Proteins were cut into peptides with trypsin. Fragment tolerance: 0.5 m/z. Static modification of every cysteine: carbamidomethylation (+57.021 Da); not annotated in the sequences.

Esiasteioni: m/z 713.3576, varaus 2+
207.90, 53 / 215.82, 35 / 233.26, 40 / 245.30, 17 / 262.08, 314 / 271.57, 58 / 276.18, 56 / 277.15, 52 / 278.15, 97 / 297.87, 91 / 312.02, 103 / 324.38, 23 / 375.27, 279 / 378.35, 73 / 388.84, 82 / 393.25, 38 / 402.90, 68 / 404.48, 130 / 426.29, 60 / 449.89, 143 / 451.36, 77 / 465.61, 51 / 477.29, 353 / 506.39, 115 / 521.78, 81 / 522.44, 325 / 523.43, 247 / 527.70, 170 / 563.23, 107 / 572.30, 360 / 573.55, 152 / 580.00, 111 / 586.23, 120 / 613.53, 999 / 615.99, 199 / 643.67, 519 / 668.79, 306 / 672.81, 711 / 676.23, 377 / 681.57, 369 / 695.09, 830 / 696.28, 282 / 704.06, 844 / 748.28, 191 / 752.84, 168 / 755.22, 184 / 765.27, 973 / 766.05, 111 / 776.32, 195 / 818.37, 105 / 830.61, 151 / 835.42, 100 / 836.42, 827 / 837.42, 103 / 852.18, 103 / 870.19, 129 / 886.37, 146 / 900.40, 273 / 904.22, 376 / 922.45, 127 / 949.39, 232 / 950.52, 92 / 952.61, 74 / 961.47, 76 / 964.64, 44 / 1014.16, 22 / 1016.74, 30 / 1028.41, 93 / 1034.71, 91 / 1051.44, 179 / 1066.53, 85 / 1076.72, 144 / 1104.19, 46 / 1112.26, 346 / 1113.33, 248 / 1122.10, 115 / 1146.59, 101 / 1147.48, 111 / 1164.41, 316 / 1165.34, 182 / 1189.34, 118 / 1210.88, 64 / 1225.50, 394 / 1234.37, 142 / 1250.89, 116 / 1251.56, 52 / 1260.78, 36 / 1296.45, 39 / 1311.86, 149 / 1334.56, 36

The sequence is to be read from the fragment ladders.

The precursor's neutral mass is 1424.701 Da, given m/z 713.3576 and charge 2+.

The y series goes from the C-terminus, and its starting value is water plus a proton (19.018):
y2 262.08: +243.06 = possibly D + K/Q, or E + N, or G + W, or R + S (order not shown)
y3 375.27: +113.19 = L/I
y4 522.44: +147.17 = tentatively F, or M(+15.99)
y6 765.27: +242.83 = possibly D + K/Q, or E + N, or G + W, or R + S (order not shown)
y7 836.42: +71.15 = A
y8 949.39: +112.97 = L/I
y9 1112.26: +162.87 = tentatively Y
y10 1225.50: +113.24 = L/I
Difference between MH+ and the last y ion: 200.21 = possibly A + E, or L/I + S, or T + V (order not shown)

b ladder from the N-terminus, baseline proton = 1.007:
b(n) 477.29: +476.28 = a stretch that the mass alone does not identify
b(n) 776.32: +299.03 = possibly L/I + W (order not shown)
b(n) 904.22: +127.90 = K/Q
b(n) 1051.44: +147.22 = tentatively F, or M(+15.99)
b(n) 1164.41: +112.97 = L/I
b(n) 1251.56: +87.15 = S
From the last b ion to the whole peptide (MH+, less water): 156.14 = R

Joining the ladders at b 776.32 and y 765.27: 114.87 = D

Putting the steps together: (200.21 Da)L(162.87 Da)LAD(K/Q)(147.22 Da)LSR. This is not a full sequence. Read L as L or I.

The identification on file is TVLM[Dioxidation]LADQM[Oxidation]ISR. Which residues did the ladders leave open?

200.21: TV, 200.116 by calculation
162.87: M[Dioxidation], 163.030 by calculation
147.22: M[Oxidation], 147.035 by calculation
The peptide's calculated mass is 1424.700 Da.

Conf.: fairly high, 90%
Fragment annotation:
| m/z | ion |
|---|---|
| 613.53 | y10^2 |
| 765.27 | y6 |
| 704.06 | precursor-H2O^2 |
| 836.42 | y7 |
| 1225.50 | y10 |
| 904.22 | b8 |
| 572.30 | b5-H2O |
| 477.29 | b4 |
| 1112.26 | y9 |
| 522.44 | y4 |
| 1164.41 | b10 |
| 262.08 | y2 |
| 375.27 | y3 |
| 1113.33 | y9 iso1 |
| 949.39 | y8 |
| 776.32 | b7 |
| 748.28 | y6-NH3 or a7 |
| 1165.34 | b10 iso1 |
| 1051.44 | b9 |
| 886.37 | b8-H2O |
| 1234.37 | b11-NH3 |
| 1147.48 | b10-NH3 |
| 818.37 | y7-H2O |
| 837.42 | y7 iso1 |
| 1146.59 | b10-H2O |
| 950.52 | y8 iso1 |
| 1251.56 | b11 |